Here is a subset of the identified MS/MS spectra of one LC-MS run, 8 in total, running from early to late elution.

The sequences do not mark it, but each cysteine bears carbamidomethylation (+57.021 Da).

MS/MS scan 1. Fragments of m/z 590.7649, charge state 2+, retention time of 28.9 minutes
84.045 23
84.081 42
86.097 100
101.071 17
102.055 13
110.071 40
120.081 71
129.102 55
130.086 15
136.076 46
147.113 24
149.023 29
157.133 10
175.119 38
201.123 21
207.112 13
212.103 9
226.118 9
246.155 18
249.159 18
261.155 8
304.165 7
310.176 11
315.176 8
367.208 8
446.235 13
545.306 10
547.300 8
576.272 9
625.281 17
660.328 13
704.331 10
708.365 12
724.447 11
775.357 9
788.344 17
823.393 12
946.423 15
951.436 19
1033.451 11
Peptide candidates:
#1 FSGNDEENIR: 99%
Precursor error: -0.3 ppm; Observed mass: 1179.515 Da; Order taken from the database: G3-N4, E6-I9
Peak annotations: imm(E-H2O) 84.045, imm(L/I) 86.097, imm(E) 102.055, imm(F) 120.081, y1 175.119, a2 207.112, y5 660.328, y6 775.357, y8 946.423, y9 1033.451
Further peaks fit a co-eluting peptide: QTQDYVAEAR, charge 2, m/z 590.78; its peaks: y2 246.155, y4 446.235, y5 545.306, y6 708.365, y7 823.393

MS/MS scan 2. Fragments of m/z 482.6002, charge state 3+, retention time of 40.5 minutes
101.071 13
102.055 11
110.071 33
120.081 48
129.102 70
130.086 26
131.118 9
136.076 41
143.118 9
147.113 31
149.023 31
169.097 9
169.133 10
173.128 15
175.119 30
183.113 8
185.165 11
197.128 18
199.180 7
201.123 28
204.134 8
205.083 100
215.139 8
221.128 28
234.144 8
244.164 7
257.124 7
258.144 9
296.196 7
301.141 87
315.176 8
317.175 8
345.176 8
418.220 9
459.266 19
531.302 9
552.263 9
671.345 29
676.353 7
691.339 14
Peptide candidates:
#1 LQEATVKLEEASK: 90%
Precursor error: +1.0 ppm; Observed mass: 1444.779 Da; Order taken from the database: L1-K7, L8-A11
Peak annotations: imm(Q) 101.071, imm(E) 102.055, y1-H2O 129.102, y1-NH3 130.086, y1 147.113, y2 234.144, y6 676.353

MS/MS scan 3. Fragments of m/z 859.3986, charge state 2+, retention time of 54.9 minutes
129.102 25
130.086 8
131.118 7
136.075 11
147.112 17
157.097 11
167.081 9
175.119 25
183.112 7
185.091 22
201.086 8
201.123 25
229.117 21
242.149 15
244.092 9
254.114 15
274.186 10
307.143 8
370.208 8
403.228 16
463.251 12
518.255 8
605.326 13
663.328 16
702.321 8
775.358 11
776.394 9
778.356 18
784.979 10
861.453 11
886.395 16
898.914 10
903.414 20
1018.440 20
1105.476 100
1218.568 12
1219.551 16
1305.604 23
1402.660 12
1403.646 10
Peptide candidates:
#1 VESPSISDQQEDEVR: 99%
Precursor error: +1.4 ppm; Observed mass: 1716.783 Da; Order taken from the database: V1-E2, S3-P4, Q10-E11
Peak annotations: SP-CO internal 157.097, SP-H2O internal 167.081, y1 175.119, SP internal 185.091, a2 201.123, b2 229.117, DQ internal 244.092, y2 274.186, y3 403.228, y4 518.255, y6 775.358, y7-NH3 886.395, y7 903.414, y8 1018.440, y9 1105.476, y10 1218.568, y11 1305.604

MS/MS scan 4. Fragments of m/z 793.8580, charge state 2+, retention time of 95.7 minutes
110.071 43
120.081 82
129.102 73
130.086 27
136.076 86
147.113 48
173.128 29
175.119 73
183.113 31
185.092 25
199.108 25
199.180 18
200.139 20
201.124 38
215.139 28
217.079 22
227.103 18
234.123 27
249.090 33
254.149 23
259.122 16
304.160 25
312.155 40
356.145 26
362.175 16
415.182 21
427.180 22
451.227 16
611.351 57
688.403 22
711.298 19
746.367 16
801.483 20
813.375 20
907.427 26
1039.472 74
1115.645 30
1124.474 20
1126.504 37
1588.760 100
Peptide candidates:
#1 LSEMSPEEATAYMK: 90%
Precursor error: +0.7 ppm; Observed mass: 1585.701 Da; Order taken from the database: L1-S2, E3-M4, P6-E7, E8-M13
Peak annotations: y1-H2O 129.102, y1-NH3 130.086, imm(Y) 136.076, y1 147.113, a2 173.128, b2-H2O 183.113, b2 201.124, b3-H2O 312.155, PEE internal 356.145, PEEA internal 427.180, y7 813.375, y9 1039.472, y10 1126.504

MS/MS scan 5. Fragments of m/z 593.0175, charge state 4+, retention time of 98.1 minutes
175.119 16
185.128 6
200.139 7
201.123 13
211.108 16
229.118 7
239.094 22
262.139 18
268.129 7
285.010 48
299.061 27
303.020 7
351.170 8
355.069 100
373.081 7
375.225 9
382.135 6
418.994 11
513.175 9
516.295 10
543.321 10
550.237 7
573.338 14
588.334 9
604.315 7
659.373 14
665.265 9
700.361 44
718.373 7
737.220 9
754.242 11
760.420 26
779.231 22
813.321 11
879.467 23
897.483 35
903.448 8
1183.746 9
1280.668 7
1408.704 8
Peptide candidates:
#1 NADMHEDMQETAVHTAAAALDK: 90%
Precursor error: -0.6 ppm; Observed mass: 2368.041 Da; Order taken from the database: N1-V13, D21-K22
Peak annotations: y2 262.139, y3 375.225, HED internal 382.135, DMHE internal 513.175, y6 588.334, y7 659.373, y8 760.420, y9-H2O 879.467, y9 897.483, y13-NH3 1280.668, y14-NH3 1408.704

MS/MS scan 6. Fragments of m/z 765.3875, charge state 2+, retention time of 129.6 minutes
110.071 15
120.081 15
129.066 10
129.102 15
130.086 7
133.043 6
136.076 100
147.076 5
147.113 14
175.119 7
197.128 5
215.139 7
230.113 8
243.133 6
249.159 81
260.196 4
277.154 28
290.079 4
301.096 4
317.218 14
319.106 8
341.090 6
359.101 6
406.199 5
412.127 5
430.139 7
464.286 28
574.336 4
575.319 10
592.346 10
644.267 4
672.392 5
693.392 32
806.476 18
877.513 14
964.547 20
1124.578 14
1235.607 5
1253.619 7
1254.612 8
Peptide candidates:
#1 YLECSALTQFGLK: 99%
Precursor error: +0.6 ppm; Observed mass: 1528.760 Da; Order taken from the database: Y1-L2
Peak annotations: imm(F) 120.081, y1-H2O 129.102, y1-NH3 130.086, imm(C(cam)) 133.043, imm(Y) 136.076, y1 147.113, LT-H2O internal 197.128, LT internal 215.139, TQ internal 230.113, LE internal 243.133, a2 249.159, y2 260.196, b2 277.154, EC internal 290.079, CSA-H2O internal 301.096, y3 317.218, CSA internal 319.106, b3 406.199, y4 464.286, y5-NH3 575.319, y5 592.346, y6 693.392, y7 806.476, y8 877.513, y9 964.547, y10 1124.578, y11-H2O 1235.607, y11 1253.619, y11+i 1254.612

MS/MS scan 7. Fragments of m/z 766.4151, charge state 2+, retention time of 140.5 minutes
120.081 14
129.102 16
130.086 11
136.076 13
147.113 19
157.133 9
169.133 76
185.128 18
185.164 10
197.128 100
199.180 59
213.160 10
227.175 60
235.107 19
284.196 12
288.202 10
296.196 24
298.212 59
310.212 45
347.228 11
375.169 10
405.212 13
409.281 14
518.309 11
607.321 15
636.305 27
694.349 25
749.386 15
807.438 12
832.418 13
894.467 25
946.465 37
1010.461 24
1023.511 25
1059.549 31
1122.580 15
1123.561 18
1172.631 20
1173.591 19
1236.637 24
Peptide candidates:
#1 VPVLLNM[+15.9949]ICESLK: 99%
Precursor error: +0.4 ppm; Observed mass: 1530.816 Da; Order taken from the database: V1-P2, N6-M7, C9-E10, S11-L12
Peak annotations: y1-H2O 129.102, y1-NH3 130.086, y1 147.113, a2 169.133, b2 197.128, b3 296.196, PVL internal 310.212, y3 347.228, LNM[+15.9949] internal 375.169, b4 409.281, y5 636.305, y6 749.386, y7-CH4SO 832.418, y8-CH4SO 946.465, y8 1010.461, y9-CH4SO 1059.549, y10-CH4SO 1172.631, y10 1236.637
Further peaks fit a co-eluting peptide: LIALVESLSGQQFK, charge 2, m/z 766.94; its peaks: b2 227.175, b3 298.212, y5 607.321, y6 694.349, y7 807.438, y8 894.467, y9 1023.511, y10 1122.580

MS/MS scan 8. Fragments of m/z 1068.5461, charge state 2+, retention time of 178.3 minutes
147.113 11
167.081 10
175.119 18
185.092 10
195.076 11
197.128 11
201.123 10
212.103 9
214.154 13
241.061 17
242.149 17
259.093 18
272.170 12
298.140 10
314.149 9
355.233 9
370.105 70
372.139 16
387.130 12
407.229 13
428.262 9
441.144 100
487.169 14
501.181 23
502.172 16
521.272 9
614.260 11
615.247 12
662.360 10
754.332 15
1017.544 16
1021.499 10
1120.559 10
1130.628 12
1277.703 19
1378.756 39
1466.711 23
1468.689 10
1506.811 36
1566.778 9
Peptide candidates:
#1 QLIYTYSGLFCVAVNPYK: 90%
Precursor error: +0.7 ppm; Observed mass: 2135.078 Da; Order taken from the database: Q1-L2, Y4-V14, P16-Y17
Peak annotations: y1 147.113, a2 214.154, b2 242.149, b3 355.233, y3 407.229, y4 521.272
Further peaks fit a co-eluting peptide: QM[+15.9949]ENIQTFLNAAVAYGVPR, charge 2, m/z 1069.54; its peaks: y1 175.119, y2 272.170, y4 428.262, y6 662.360, y10 1017.544, y11 1130.628, y12 1277.703, y14 1506.811

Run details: The sample analysed here came from Schistosoma mansoni. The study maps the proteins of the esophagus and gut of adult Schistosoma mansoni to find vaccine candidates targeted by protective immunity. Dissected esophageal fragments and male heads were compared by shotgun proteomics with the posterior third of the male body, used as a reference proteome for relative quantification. Adult worms perfused from mice at 45 days, fixed in RNAlater, microdissected; sonicated, RapiGest denaturation, reduction/alkylation, trypsin digestion; nano-LC-MS/MS DDA on Q Exactive HF, Orbitrap Fusion (CID/HCD) or Q Exactive (geLC). The sample: material: male posterior third (back end); time: adult, 45 days after mouse infection; sex: male. Proteolysis: trypsin.